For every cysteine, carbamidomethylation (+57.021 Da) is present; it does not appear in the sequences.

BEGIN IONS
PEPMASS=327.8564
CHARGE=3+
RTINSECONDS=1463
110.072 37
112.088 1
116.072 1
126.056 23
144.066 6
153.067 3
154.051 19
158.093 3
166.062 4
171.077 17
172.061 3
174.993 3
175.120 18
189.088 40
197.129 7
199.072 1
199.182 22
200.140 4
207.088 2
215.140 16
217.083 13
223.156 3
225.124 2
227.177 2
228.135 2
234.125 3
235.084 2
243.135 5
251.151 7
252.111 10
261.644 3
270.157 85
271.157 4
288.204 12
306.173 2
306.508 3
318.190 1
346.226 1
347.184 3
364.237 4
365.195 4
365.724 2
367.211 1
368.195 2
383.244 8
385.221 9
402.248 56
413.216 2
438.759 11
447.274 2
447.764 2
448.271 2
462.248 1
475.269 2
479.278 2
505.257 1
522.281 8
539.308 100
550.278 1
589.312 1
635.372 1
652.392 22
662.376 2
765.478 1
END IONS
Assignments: y1 at 175.120 | y2 at 288.204 | y3 at 402.248 | y4 at 539.308 | y4 2+ at 270.157 | y5 at 652.392 | y6 at 765.478 | y6 2+ at 383.244 | y7 2+ at 447.764 | b2 at 217.083 | y1-NH3 at 158.093 | y3-NH3 at 385.221 | y4-NH3 at 522.281 | y4-NH3 2+ at 261.644 | y5-NH3 at 635.372 | y5-NH3 2+ at 318.190 | y7-H2O 2+ at 438.759 | b2-H2O at 199.072 | a2 at 189.088 | int LI-CO at 199.182 | int NL-CO at 200.140 | int EL-CO at 215.140 | int IH-CO at 223.156 | int EL-H2O at 225.124 | int LI at 227.177 | int NL at 228.135 | int EL at 243.135 | int IH at 251.151 | int HN at 252.111 | int LIH at 364.237 | int IHN at 365.195 | imm(H) at 110.072 | imm(R-NH3) at 112.088
Possible sequences:
1. SELIHNLR	99%
Theoretical neutral mass: 980.5403 Da | Source protein: Protein-L-isoaspartate(D-aspartate) O-methyltransferase (PCMT1, P22061) | Observed mass: 980.547 Da

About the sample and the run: Species sampled: Homo sapiens. Fragmented by HCD.